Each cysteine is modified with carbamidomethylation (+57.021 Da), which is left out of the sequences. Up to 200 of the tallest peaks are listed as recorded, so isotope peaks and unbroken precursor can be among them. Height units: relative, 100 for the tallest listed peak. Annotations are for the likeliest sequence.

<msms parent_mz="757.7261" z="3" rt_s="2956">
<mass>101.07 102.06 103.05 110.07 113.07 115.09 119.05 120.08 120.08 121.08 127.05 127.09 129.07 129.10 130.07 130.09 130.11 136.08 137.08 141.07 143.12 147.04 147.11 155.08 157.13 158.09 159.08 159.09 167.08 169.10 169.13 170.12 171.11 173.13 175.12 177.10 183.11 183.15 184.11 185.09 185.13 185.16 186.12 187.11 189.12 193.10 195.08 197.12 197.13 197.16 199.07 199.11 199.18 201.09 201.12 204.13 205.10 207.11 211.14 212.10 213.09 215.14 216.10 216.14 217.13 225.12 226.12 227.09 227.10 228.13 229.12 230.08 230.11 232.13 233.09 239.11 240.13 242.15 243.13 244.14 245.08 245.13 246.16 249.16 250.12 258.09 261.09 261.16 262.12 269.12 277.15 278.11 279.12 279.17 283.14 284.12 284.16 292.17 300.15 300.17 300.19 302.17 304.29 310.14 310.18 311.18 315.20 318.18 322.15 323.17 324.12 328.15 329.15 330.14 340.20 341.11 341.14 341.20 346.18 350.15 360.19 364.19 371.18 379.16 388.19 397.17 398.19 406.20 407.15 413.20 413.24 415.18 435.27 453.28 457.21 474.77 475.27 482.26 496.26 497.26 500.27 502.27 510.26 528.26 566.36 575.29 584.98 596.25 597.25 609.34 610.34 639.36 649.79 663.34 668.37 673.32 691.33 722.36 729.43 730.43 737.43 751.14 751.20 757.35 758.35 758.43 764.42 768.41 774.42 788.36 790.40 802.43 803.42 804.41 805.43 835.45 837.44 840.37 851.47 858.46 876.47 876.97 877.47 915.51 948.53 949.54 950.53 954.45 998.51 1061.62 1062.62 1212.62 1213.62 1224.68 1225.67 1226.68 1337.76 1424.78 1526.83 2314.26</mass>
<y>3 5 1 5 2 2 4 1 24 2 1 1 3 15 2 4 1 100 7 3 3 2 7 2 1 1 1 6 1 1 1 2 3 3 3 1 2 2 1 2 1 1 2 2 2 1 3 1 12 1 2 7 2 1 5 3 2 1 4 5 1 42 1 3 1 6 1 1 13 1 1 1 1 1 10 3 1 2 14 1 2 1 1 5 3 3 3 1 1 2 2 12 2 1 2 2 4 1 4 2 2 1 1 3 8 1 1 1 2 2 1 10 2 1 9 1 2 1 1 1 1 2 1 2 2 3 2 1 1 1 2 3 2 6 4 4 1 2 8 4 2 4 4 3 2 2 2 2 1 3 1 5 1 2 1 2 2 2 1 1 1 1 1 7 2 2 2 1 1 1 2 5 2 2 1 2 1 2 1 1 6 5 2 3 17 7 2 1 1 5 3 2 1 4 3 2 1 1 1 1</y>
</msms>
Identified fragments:
a1 102.06
y1-H2O 129.10
y1-NH3 130.09
y1-H2O M+1 130.11
imm Y 136.08
imm Y M+1 137.08
y1 147.11
imm W 159.09
SL-CO internal 173.13
SL-H2O internal 183.11
LP-CO internal 183.15
NP-CO internal 184.11
PE-CO internal 199.11
SL internal 201.12
LP internal 211.14
NP internal 212.10
a2 215.14
a2 M+1 216.14
b2-H2O 225.12
PE internal 227.10
b2 243.13
b2 M+1 244.14
LY-CO internal 249.16
YN-CO internal 250.12
LY internal 277.15
YN internal 278.11
YN internal M+1 279.12
TSL-H2O internal 284.16
y2-H2O 292.17
IW internal 300.17
TSL internal 302.17
PET-H2O internal 310.14
y2 310.18
y2 M+1 311.18
WY-CO internal 322.15
PET internal 328.15
PET internal M+1 329.15
PNK internal 340.20
NPE internal 341.14
PNK internal M+1 341.20
SLY-H2O internal 346.18
WY internal 350.15
SLY internal 364.19
b3-H2O 388.19
b3 406.20
PETS internal 415.18
LPNK internal 453.28
y7++ 474.77
y7++ M+1 475.27
y3 496.26
y3 M+1 497.26
PETSL internal 528.26
y4 609.34
y4 M+1 610.34
PNKIW internal 639.36
PETSLY internal 691.33
y5 737.43
PNKIWY internal 802.43
y6 851.47
y14++ 876.47
y14++ M+1 876.97
y14++ M+2 877.47
y7 948.53
y7 M+1 949.54
y7 M+2 950.53
y8 1061.62
y8 M+1 1062.62
y9 1224.68
y10 1337.76
y11 1424.78
ID: ELYNPETSLYLPNKIWYK - confident, 99%
Mods: none | Elemental formula: C109H159N23O30 | Precursor error: -2.6 ppm | Cleavages seen: 14 of 17 | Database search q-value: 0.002 | Neutral mass: 2270.156 Da | Cleavage: one end was not made by the enzyme

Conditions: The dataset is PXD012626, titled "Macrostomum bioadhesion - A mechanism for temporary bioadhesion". Species sampled: Macrostomum lignano. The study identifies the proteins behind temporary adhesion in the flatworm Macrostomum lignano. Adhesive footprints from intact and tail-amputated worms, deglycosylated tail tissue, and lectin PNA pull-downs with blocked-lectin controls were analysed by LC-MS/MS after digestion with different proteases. Recorded for this sample: strain: DV1. Digestion was done with trypsin. Run on Q Exactive, fragmented with HCD.